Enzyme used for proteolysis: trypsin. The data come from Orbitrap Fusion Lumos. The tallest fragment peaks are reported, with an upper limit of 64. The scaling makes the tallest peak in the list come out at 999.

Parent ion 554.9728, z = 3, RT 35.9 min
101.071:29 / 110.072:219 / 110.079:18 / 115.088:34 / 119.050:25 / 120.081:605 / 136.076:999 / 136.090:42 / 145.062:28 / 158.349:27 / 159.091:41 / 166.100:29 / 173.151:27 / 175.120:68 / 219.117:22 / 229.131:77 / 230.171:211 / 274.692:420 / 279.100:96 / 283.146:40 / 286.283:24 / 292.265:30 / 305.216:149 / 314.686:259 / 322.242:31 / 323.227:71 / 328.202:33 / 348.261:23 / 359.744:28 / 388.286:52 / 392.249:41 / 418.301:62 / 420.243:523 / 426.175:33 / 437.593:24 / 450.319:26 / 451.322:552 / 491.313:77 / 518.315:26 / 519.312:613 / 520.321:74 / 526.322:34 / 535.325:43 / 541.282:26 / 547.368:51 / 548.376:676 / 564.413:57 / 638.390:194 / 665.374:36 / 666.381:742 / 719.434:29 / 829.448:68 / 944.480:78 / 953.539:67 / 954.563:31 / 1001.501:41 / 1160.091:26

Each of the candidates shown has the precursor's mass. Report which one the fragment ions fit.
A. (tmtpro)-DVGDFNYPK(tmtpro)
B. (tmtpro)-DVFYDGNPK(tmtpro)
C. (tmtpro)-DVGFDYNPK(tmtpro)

B, peptide (tmtpro)-DVFYDGNPK(tmtpro). Matching the b and y ions to the spectrum gives 5 for A, 10 for B and 6 for C.

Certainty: 0.99
Fragment ions: 120.081 is imm F; 136.076 is imm Y; 274.692 is y2++; 279.100 is int(YD); 305.216 is intact tag; 392.249 is a1; 420.243 is b1; 451.322 is y1; 491.313 is a2; 519.312 is b2; 548.376 is y2; 638.390 is a3; 666.381 is b3; 719.434 is y4; 829.448 is b4; 944.480 is b5; 1001.501 is b6